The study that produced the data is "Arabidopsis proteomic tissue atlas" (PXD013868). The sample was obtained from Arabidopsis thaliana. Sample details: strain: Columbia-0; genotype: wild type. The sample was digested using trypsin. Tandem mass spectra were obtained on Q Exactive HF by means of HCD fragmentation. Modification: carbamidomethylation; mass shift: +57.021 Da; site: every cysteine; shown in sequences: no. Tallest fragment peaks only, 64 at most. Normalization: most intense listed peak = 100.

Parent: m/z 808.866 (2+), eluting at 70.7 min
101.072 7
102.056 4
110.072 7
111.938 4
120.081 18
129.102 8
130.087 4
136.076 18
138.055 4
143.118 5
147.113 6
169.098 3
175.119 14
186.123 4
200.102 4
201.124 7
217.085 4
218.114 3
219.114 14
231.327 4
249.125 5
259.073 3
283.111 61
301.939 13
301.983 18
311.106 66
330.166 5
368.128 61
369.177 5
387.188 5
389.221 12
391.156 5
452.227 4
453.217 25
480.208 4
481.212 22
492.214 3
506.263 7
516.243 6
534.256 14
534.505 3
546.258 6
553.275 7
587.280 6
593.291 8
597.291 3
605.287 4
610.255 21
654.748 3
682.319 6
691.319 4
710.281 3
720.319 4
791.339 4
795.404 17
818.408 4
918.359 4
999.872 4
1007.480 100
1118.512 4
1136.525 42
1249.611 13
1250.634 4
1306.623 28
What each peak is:
immonium E 102.06
immonium Y 136.08
y1 175.12
a2 283.11
b2 311.11
b3 368.13
y3 452.23
a4 453.22
b4 481.21
b5-CH4SO 546.26
y4 553.28
b5 610.26
y5 682.32
y6 795.40
y8 1007.48
y9-H2O 1118.51
y9 1136.53
y10 1249.61
y11 1306.62
Best match: M[Oxidation]YGIEPDLETYNR, probability 99%
Elemental formula: C70H105N17O25S
Theoretical neutral mass: 1615.7188 Da
Bonds covered: 9 of 12
Residues the ladder does not order: M1-Y2, P6-D7, Y11-N12